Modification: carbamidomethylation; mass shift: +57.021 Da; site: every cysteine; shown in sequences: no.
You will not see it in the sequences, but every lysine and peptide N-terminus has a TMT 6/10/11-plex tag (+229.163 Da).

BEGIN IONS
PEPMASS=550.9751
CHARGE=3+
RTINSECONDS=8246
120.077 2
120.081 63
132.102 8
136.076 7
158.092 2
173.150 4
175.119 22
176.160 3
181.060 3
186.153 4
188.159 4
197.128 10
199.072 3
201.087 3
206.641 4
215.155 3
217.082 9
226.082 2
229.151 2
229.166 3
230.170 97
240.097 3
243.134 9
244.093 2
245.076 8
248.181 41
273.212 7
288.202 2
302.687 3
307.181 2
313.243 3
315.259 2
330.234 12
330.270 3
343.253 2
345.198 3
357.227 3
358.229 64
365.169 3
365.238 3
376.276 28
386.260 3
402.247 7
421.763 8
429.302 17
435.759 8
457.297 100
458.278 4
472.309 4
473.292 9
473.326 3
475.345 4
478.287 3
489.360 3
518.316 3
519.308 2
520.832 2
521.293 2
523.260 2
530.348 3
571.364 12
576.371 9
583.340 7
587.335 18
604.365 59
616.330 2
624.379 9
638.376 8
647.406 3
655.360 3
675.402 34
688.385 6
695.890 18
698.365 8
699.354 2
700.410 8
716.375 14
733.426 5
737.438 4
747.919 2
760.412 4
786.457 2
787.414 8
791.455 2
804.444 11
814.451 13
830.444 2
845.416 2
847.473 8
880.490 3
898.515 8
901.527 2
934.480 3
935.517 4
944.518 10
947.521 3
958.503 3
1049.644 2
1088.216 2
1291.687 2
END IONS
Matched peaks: {"120.08": "imm. F", "132.10": "y1", "201.09": "internal AE", "217.08": "internal DE-CO", "226.08": "internal EN-H2O", "230.17": "intact tag", "243.13": "y2-H2O", "244.09": "internal EN", "245.08": "internal DE", "330.23": "a1", "358.23": "b1", "429.30": "a2", "457.30": "b2", "472.31": "internal NK", "473.29": "internal KD", "576.37": "a3", "587.34": "b3-NH3", "604.37": "b3", "638.38": "b7^2", "647.41": "a4", "675.40": "b4", "695.89": "b8^2", "716.38": "internal ENKD", "733.43": "y4", "760.41": "b9^2", "787.41": "b5-NH3", "804.44": "b5", "830.44": "y5-NH3", "847.47": "y5", "958.50": "y6-H2O"}
What it could be:
* QVFAENKDEI (confidence 99%)
Chemical formula: C68[13C]8H121N15[15N]2O23
Monoisotopic mass: 1649.9030 Da
Mass error: +0.3 ppm
Intensity explained: 63%
Bond coverage: 9 of 9
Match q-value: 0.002
Protein's organism: Homo sapiens

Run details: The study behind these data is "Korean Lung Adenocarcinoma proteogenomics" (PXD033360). In terms of species, the sample is from Homo sapiens. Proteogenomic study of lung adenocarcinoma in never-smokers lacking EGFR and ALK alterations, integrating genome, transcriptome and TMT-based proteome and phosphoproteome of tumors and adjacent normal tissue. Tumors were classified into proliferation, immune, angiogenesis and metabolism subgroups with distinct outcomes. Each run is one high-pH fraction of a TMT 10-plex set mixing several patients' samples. Sample details: material: lung tissue; clinical group: never-smoker lung adenocarcinoma without EGFR or ALK alteration; extract: tryptic peptides, high-pH reversed-phase fraction, global proteome; fraction: 11. Protease for the digest: trypsin. Spectra from Q Exactive, fragmentation method HCD.